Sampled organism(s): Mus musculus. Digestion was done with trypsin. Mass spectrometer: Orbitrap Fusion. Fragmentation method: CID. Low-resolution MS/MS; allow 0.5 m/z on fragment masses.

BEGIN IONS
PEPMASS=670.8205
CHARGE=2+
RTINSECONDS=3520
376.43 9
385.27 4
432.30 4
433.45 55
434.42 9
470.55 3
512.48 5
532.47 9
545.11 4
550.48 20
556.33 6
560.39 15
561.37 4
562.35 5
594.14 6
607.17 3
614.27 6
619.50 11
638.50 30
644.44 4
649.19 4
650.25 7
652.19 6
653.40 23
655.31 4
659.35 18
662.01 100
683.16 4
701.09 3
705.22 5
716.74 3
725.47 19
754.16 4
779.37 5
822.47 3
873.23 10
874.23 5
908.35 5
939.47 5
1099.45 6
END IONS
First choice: QIC[Carbamidomethyl]C[Carbamidomethyl]C[Carbamidomethyl]SVGK[TMT6plex] 90%; or QLC[Carbamidomethyl]C[Carbamidomethyl]C[Carbamidomethyl]SVGK[TMT6plex] 5%
The sequence fits with Ile and with Leu.
Monoisotopic mass: 1339.6250 Da
Precursor error: +1.1 ppm
Matched intensity: 56%
Backbone bonds with an ion: 7 of 8
Observed mass: 1339.626 Da
Annotation (best match): 376.43 y1, 385.27 b3-NH3, 433.45 y2, 434.42 y2 iso1, 532.47 y3, 545.11 b4-NH3, 550.48 y7++, 562.35 b4, 619.50 y4, 662.01 precursor-H2O++, 705.22 b5-NH3, 779.37 y5, 908.35 b7, 939.47 y6, 1099.45 y7